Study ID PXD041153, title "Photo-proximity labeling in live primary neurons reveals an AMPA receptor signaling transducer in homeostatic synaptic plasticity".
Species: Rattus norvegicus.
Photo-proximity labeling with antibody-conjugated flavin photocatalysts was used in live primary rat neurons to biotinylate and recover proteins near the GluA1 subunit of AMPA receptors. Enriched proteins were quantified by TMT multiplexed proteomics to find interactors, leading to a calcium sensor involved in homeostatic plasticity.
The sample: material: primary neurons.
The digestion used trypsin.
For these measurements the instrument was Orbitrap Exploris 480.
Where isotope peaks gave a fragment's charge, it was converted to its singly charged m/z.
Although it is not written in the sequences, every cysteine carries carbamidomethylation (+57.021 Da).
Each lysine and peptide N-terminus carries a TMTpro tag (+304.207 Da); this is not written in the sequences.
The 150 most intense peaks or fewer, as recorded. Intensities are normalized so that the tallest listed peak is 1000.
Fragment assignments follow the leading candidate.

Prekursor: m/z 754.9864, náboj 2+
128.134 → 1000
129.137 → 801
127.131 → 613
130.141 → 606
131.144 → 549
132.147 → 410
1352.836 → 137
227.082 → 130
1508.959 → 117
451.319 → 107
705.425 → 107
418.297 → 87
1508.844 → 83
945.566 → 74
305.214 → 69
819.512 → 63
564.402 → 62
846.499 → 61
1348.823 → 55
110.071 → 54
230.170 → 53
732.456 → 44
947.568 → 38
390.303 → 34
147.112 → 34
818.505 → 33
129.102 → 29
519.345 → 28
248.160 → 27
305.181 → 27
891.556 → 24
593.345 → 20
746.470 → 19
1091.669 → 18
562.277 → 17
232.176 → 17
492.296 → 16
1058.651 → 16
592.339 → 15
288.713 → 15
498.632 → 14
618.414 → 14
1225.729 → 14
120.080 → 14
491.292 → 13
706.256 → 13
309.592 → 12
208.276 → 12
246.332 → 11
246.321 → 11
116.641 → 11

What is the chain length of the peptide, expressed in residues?
8 residues long.

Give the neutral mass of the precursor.
That works out to 1507.958 Da: (m/z − 1.00728) × 2.

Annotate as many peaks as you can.
128.13 [tag reporter] | 129.14 [tag reporter] | 127.13 [tag reporter] | 130.14 [tag reporter] | 131.14 [tag reporter] | 132.15 [tag reporter] | 1508.96 [p] | 451.32 [y1] | 418.30 [b1] | 945.57 [b6] | 305.21 [tag ion] | 564.40 [y2] | 846.50 [b5] | 732.46 [b4] | 390.30 [a1] | 818.51 [a5] | 519.35 [b2] | 891.56 [y5] | 746.47 [p-NH3^2] | 1091.67 [y7] | 1058.65 [b7] | 618.41 [b3]

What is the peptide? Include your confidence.
#1 LTVNNVLK [very strong, 99%]

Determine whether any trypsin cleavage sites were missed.
There are none.

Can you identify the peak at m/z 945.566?
mz=945.566; ion=b6; description=the first 6 residues (LTVNNV), charge 1+

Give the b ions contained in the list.
b1, b2, b3, b4, b5, b6 and b7.